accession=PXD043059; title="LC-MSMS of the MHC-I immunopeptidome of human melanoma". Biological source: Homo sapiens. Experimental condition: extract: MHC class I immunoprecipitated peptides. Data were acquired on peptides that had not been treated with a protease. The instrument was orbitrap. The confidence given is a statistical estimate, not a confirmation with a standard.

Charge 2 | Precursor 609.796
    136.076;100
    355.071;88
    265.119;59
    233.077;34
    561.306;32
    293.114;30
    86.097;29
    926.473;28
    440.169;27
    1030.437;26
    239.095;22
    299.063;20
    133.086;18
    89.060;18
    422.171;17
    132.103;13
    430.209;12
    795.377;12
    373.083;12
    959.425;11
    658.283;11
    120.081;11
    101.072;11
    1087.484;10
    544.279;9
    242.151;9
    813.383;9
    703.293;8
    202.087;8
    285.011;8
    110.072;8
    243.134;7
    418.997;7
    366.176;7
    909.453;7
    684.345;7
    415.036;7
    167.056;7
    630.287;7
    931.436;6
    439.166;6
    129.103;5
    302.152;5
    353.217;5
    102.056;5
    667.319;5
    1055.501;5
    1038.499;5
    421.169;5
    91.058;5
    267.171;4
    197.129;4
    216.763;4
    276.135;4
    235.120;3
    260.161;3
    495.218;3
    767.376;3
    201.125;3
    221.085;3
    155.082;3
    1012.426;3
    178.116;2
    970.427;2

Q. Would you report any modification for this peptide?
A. Nope.

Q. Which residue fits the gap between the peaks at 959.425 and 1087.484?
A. gap=128.059; residue=glutamine (Q); residue mass=128.059

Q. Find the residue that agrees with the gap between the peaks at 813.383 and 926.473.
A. The peaks are 113.090 apart, matching leucine or isoleucine (L/I) with residue mass 113.084.

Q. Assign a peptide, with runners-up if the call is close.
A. YELDHPGFQI (near certain)

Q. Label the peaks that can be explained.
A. immonium Y = 136.076 | a2 = 265.119 | y5 = 561.306 | b2 = 293.114 | immonium L/I = 86.097 | y8 = 926.473 | y1 = 132.103 | internal PGFQ = 430.209 | y7-H2O = 795.377 | b8 = 959.425 | b5 = 658.283 | immonium F = 120.081 | immonium Q = 101.072 | b9 = 1087.484 | y5-NH3 = 544.279 | y2-H2O = 242.151 | y7 = 813.383 | immonium H = 110.072 | y2-NH3 = 243.134 | internal LDH = 366.176 | y8-NH3 = 909.453 | a5 = 630.287 | a8 = 931.436 | internal PGF = 302.152 | immonium E = 102.056 | y9-NH3 = 1038.499 | internal FQ = 276.135 | internal HP = 235.120 | y2 = 260.161 | internal ELDH = 495.218 | internal PG = 155.082

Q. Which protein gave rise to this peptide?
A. CCR4-NOT transcription complex subunit 1 (CNOT1, A5YKK6), residues 359 to 368.

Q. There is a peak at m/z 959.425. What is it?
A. The peak at m/z 959.425 belongs to b8, i.e. the first 8 residues (YELDHPGF), charge 1+.

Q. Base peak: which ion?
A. Ion immonium Y is the peak at m/z 136.076: the immonium ion of tyrosine.

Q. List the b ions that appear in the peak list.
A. b2, b5, b8 and b9.